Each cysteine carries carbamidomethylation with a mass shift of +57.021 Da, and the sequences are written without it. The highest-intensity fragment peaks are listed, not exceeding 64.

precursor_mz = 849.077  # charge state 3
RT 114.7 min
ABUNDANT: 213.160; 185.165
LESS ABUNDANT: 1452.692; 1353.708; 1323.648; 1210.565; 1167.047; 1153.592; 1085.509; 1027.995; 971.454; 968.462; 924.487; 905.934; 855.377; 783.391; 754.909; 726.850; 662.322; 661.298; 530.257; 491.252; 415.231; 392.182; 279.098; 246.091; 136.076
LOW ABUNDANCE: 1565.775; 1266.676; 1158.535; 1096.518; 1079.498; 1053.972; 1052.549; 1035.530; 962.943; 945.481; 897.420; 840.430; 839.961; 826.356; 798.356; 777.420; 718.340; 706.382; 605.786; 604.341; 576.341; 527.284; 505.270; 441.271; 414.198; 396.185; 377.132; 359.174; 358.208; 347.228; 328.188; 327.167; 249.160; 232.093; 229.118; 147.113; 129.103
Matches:
1. VLYDLMNMLELNQLGHMDGPGGK, probability 99%
Chemical formula: C110H177N29O34S3
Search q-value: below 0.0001
Protein: Gasdermin-C2 (Gsdmc2, Q2KHK6)
Location: 313-335
Protein's organism: Mus musculus
Neutral mass: 2544.209 Da
Identified fragments:
147.113	y1
358.208	y4
415.231	y5
530.257	y6
661.298	y7
798.356	y8
855.377	y9
968.462	y10
1096.518	y11
1210.565	y12
605.786	y12++
1323.648	y13
662.322	y13++
1452.692	y14
726.850	y14++
1565.775	y15
783.391	y15++
905.934	y17++
971.454	y18++
1027.995	y19++
1085.509	y20++
1167.047	y21++
213.160	b2
491.252	b4
604.341	b5
129.103	y1-H2O
1079.498	y11-NH3
718.340	y14-NH3++
897.420	y17-NH3++
962.943	y18-NH3++
1158.535	y21-NH3++
185.165	a2
576.341	a5
229.118	DL internal
246.091	MN internal
279.098	YD internal
359.174	LMN internal
377.132	MNM internal
392.182	LYD internal
505.270	LYDL internal
136.076	imm. Y
Likely also present: SGSLSLTQFADMISLK, 2+, precursor 849.44. Ions: b3 232.093, y3 347.228, y6 706.382, y7 777.420, y8 924.487, y9 1052.549, y10 1153.592, y11 1266.676, y12 1353.708

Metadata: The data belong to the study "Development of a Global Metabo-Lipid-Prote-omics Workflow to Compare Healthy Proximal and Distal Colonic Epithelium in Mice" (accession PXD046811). The material is from Mus musculus. Sample conditions: genotype: wild type; health: healthy. Digestion protease: trypsin. Measured on Q Exactive HF-X (HCD).